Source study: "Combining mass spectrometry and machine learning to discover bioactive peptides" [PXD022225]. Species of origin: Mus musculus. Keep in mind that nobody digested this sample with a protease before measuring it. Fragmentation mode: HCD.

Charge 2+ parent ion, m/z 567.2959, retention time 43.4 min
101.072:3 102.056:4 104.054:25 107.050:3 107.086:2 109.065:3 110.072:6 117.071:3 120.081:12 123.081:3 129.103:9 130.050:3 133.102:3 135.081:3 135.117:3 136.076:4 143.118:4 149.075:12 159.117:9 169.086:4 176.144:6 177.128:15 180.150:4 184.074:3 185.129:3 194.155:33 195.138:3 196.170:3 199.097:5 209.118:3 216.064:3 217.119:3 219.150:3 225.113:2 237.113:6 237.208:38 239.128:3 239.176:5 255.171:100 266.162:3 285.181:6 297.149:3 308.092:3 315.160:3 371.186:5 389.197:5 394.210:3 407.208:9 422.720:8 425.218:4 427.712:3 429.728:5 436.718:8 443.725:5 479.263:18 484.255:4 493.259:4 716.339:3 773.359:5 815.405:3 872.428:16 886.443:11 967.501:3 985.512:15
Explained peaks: y1 (149.08), b2 (266.16), b6 (716.34), b7 (815.41), b8 (872.43), b8++ (436.72), b9 (985.51), b9++ (493.26), b8-H2O++ (427.71), b9-H2O (967.50), b9-H2O++ (484.26), imm M (104.05), imm H (110.07), imm F (120.08)
Suggested sequence: HKTDSFVGLM-(amid)
Certainty: 98%
Modifications: amidation on the C-terminus
Theoretical neutral mass: 1132.5699 Da
Error: +6.5 ppm
Organism: Mus musculus